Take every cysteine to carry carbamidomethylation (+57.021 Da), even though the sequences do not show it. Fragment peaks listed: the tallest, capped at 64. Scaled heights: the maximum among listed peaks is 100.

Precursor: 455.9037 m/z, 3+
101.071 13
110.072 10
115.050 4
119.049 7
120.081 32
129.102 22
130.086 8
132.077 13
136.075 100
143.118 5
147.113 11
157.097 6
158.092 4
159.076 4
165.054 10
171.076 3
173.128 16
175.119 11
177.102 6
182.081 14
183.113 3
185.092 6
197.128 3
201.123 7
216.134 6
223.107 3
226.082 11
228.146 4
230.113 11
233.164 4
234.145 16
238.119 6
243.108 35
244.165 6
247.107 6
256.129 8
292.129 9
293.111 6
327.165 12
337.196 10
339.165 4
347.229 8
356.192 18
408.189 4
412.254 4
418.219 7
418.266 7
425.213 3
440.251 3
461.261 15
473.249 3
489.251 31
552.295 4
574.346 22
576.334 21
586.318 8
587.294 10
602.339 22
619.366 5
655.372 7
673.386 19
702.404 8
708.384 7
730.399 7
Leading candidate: NQLSSYPSAALSK - 0.99
Modified residues: none
Molecular formula: C59H96N16O21
Calculated monoisotopic mass: 1364.6936 Da
Error: -3.2 ppm
Source protein: Chondroadherin (CHAD, O15335)
Protein positions: 205-217
Organism: Homo sapiens
Precursor neutral mass: 1364.689 Da
Stretches of unproven order: N1-Q2, S4-Y6, S8-A9
Peak annotations:
m/z 101.071: immonium Q
m/z 129.102: y1-H2O
m/z 130.086: y1-NH3
m/z 136.075: immonium Y
m/z 147.113: y1
m/z 157.097: int. PS-CO
m/z 159.076: int. SA
m/z 185.092: int. PS
m/z 201.123: y4-NH3 2+
m/z 216.134: y2-H2O
m/z 226.082: b2-NH3
m/z 230.113: int. SAA
m/z 234.145: y2
m/z 238.119: int. PSA-H2O
m/z 243.108: b2
m/z 256.129: int. PSA
m/z 327.165: int. PSAA
m/z 337.196: y7 2+
m/z 339.165: b3-NH3
m/z 347.229: y3
m/z 356.192: b3
m/z 418.266: y4
m/z 425.213: b4-H2O
m/z 440.251: int. PSAAL
m/z 576.334: y6
m/z 655.372: y7-H2O
m/z 673.386: y7

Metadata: Sample from Homo sapiens. Recorded for this sample: material: cartilage tissue; clinical group: osteoarthritis; extract: tryptic peptide digest. Digestion was done with trypsin. Note that the data were acquired on Q Exactive with HCD fragmentation.